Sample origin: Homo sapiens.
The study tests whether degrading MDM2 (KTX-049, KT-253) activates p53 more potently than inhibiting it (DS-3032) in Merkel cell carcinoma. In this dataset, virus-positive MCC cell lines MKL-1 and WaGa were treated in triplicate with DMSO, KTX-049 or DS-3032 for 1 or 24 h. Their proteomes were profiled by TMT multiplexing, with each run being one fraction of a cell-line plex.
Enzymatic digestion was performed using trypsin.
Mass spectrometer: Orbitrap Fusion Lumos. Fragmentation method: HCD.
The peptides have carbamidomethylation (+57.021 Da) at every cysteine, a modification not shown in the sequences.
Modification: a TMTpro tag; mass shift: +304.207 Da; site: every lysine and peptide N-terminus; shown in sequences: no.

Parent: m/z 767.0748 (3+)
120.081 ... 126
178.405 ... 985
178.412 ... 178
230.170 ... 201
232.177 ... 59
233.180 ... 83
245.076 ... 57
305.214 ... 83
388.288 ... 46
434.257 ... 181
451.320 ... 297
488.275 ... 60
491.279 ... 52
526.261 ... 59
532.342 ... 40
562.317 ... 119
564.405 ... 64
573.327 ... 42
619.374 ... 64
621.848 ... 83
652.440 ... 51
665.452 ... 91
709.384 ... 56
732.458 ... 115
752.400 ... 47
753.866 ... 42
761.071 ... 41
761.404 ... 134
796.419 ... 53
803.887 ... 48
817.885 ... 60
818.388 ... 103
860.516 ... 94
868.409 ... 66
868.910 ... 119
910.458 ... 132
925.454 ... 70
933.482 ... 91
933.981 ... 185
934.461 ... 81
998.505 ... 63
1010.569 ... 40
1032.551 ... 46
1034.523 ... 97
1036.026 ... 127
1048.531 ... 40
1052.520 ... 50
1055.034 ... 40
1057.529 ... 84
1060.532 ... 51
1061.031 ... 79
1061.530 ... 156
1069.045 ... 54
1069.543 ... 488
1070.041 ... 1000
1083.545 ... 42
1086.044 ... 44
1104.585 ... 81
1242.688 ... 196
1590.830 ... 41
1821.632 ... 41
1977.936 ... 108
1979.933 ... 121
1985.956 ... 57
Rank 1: EGAFSNFPISEETIK + a sodium ion in place of a proton (+21.982 Da) (site open)
Conf.: 90%
Neutral mass: 2298.203 Da
Ion assignments: y1 +K = 451.320; y2 +I = 564.405; y3 +T = 665.452; y6 +SE(na)E = 1032.551; y7++ +I = 573.327; y8 +P = 1242.688; y8++ = 621.848; y10++ +NF = 752.400; y11 +S = 1590.830; y14++ +GAF = 933.482; b1 +E = 434.257; b2 +G = 491.279; b3 +A = 562.317; b4 +F = 709.384; b5 +S = 796.419; b6 +N = 910.458; b7 +F = 1057.529; precursor-H2O+++ = 761.071; precursor-NH3+++ = 761.404; imm(F) = 120.081; cleaved tag = 305.214; y14++ isotope = 933.981